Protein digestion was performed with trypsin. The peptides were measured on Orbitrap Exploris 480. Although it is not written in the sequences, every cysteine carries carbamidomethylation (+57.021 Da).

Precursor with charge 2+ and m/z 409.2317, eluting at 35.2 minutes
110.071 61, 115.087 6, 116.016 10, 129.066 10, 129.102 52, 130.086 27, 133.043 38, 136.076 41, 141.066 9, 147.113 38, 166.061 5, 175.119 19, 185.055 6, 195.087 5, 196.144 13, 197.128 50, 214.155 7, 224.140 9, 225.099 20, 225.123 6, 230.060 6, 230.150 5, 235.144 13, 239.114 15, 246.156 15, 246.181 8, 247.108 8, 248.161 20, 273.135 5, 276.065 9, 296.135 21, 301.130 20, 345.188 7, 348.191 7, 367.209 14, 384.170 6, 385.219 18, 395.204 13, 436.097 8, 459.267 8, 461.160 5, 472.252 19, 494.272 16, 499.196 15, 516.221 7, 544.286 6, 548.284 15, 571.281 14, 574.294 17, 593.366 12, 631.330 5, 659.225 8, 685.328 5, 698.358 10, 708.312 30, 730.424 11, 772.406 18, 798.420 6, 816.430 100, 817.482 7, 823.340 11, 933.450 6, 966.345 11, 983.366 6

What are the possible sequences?
1. SHAIYVK (confidence 95%)

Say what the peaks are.
110.071 H immonium
129.102 y1-H2O+
136.076 Y immonium
147.113 y1+
130.086 y1-NH3+
296.135 b3+
225.099 b2+
593.366 y5+
730.424 y6+
246.181 y2+
348.191 internal AIY

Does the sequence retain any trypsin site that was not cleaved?
It has none.

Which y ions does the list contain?
y1, y2, y5 and y6.